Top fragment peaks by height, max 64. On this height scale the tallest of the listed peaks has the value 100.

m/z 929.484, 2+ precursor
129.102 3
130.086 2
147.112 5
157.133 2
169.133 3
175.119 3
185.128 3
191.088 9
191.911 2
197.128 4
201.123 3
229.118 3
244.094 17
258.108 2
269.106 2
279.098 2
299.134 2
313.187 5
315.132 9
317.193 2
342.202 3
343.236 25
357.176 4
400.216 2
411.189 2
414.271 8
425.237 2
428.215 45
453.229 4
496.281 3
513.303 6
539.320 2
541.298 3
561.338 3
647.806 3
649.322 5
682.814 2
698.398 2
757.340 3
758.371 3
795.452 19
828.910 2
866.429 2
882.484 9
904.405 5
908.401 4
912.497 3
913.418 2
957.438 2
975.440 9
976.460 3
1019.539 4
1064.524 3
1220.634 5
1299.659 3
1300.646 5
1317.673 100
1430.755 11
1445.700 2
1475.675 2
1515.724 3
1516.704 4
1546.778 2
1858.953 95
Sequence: LAQDIPSNHSPHFAPVK 99%
Modifications: none
Theoretical neutral mass: 1856.9533 Da
Bonds covered: 12 of 16
Protein match: Hydrolase YxeP (yxeP3, A0ABY3Z4G2)
Position in protein: 378-394
Neutral mass: 1856.953 Da
Assignments: y12 (1317.67); b4 (428.22); y3 (343.24); y7 (795.45); int QD (244.09); y13 (1430.76); int AQD (315.13); y8 (882.48); y4 (414.27); a5 (513.30); y1 (147.11); b12++ (649.32); y12-NH3 (1300.65); b3 (313.19); int PV (197.13); y9 (1019.54); int QDI (357.18); int PV-CO (169.13); b2 (185.13); y5 (561.34); int DI (229.12); int DI-CO (201.12); y12-H2O (1299.66); b14 (1515.72); b5 (541.30); b14++ (758.37); y1-H2O (129.10); a2 (157.13); y1-NH3 (130.09); b4-NH3 (411.19); int PSN (299.13); y6 (698.40); a4 (400.22); y15-NH3++ (828.91)

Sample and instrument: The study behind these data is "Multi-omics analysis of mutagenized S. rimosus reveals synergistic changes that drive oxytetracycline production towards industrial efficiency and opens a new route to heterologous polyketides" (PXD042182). Sample: Streptomyces rimosus subsp. rimosus. Recorded for this sample: material: cells. Digestion enzyme: trypsin. Acquisition instrument: Q Exactive HF. Peaks come from MaxQuant's processed lists, in which most multiply charged fragments are given as 1+.